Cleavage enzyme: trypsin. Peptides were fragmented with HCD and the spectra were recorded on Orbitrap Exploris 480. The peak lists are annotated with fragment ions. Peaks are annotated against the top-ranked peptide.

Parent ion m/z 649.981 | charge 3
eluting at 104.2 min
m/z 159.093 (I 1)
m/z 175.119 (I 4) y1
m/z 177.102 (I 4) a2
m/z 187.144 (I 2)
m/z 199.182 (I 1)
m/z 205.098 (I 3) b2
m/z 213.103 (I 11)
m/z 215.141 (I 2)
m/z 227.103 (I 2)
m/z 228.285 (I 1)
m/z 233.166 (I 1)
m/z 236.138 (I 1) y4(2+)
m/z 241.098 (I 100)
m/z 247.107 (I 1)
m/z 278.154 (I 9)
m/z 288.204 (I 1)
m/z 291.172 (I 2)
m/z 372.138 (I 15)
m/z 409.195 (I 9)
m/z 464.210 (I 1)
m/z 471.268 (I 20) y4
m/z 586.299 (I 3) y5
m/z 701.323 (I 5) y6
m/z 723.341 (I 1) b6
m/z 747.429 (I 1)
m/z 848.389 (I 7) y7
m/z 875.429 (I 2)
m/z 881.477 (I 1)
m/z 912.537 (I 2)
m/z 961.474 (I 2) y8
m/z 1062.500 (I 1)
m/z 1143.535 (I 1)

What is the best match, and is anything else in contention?
GFVQQYYTLFDDPAQR, almost certain, 99%

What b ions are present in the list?
b2 and b6.

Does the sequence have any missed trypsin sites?
Missed cleavages: none.

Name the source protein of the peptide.
NTF2-related export protein (A0A8R2AG28), residues 13 to 28.

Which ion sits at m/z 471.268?
The peak at m/z 471.268 comes from y4, that is, the last 4 residues (PAQR), charge 1+.